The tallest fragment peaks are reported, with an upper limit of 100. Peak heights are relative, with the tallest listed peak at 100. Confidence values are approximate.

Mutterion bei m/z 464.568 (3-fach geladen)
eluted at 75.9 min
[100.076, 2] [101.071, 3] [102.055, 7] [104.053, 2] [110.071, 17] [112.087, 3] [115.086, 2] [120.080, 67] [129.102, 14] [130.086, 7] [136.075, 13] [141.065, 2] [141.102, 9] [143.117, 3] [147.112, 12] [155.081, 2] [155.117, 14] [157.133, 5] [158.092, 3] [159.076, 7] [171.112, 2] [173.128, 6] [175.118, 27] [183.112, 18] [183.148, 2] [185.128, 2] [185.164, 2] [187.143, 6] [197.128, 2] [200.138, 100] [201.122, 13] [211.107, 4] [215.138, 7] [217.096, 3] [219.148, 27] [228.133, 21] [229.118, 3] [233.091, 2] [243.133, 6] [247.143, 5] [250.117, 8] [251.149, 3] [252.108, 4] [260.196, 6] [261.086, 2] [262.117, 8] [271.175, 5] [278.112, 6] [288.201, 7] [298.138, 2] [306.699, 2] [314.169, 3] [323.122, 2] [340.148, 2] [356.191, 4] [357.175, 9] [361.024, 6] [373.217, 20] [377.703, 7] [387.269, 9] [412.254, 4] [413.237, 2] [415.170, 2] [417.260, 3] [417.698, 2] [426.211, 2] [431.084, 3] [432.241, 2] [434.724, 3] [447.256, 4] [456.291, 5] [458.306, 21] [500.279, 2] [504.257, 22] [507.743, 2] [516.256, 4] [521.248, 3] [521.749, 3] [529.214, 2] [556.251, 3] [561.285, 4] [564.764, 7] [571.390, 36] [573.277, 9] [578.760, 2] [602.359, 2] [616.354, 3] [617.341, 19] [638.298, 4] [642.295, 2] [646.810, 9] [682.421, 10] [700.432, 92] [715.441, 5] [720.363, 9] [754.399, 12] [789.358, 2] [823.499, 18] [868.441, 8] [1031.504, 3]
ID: VFNYNHLMPTR 0.99
Modified residues: none | Elemental formula: C63H94N18O16S | Calculated mass: 1390.6816 Da | Matched intensity: 33% | Order not shown by the fragments: P9-T10
Identified fragments:
immonium M 104.053
immonium H 110.071
immonium R-NH3 112.087
immonium F 120.080
immonium Y 136.075
y1-NH3 158.092
y1 175.118
a2 219.148
b2 247.143
y3-NH3 356.191
y3 373.217
y6++ 377.703
int YNH 415.170
y7-NH3++ 426.211
y7++ 434.724
y4 504.257
y8-NH3++ 507.743
y8++ 516.256
int NYNH 529.214
y9-NH3++ 564.764
y9++ 573.277
y5 617.341
y10++ 646.810
y6 754.399
y7 868.441
y8 1031.504

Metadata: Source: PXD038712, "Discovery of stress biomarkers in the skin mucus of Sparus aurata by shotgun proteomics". The sample originates from Sparus aurata. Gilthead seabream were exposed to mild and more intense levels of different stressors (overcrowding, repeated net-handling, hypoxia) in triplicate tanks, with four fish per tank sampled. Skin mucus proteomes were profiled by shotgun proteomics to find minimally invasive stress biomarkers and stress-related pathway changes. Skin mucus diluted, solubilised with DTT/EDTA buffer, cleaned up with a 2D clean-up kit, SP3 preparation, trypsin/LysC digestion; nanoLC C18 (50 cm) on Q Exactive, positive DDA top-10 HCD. Sample details: material: skin mucus; treatment: hypoxia. Digested with trypsin. Spectra were acquired on Q Exactive.